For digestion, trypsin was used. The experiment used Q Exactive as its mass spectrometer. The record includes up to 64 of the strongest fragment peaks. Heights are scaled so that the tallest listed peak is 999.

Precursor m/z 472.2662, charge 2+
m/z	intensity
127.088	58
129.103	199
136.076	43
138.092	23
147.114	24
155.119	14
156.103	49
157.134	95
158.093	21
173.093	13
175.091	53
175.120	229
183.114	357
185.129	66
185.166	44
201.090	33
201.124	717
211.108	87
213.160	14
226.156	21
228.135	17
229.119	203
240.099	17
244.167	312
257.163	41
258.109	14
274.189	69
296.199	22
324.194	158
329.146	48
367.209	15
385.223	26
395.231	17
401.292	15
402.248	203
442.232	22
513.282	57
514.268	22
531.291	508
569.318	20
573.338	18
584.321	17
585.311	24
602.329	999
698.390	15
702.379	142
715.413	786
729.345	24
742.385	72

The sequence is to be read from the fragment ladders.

Precursor m/z 472.2662 at 2+ works out to 942.518 Da neutral mass.

y ions in order from the C-terminus, measured from water plus a proton (19.018):
y1 175.120: +156.102 = R
y2 274.189: +99.069 = V
y3 402.248: +128.059 = Q
y4 531.291: +129.043 = E
y5 602.329: +71.038 = A
y6 715.413: +113.084 = L/I
Between the last y ion and the whole peptide (MH+): 228.11 = a gap (could be D + L/I, or E + V, or M + P, in either order)

Result: [228.11 Da]LAEQVR, incomplete where a mass is shown. Each L may be isoleucine.

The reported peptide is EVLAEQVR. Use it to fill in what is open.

EV accounts for the 228.11 gap (calc. 228.111).
The whole peptide comes to 942.513 Da, against 942.518 measured.

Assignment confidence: 0.99
Interpreted peaks:
157.134 internal LA-CO
158.093 y1-NH3
173.093 internal AE-CO
175.120 y1
185.129 internal LA
185.166 internal VL-CO
201.090 internal AE
201.124 a2
211.108 b2-H2O
213.160 internal VL
228.135 internal QV
229.119 b2
240.099 internal EQ-H2O
257.163 y2-NH3
258.109 internal EQ
274.189 y2
324.194 b3-H2O
329.146 internal AEQ
385.223 y3-NH3
395.231 b4-H2O
402.248 y3
442.232 internal LAEQ
513.282 y4-H2O
514.268 y4-NH3
531.291 y4
584.321 y5-H2O
602.329 y5
698.390 y6-NH3
715.413 y6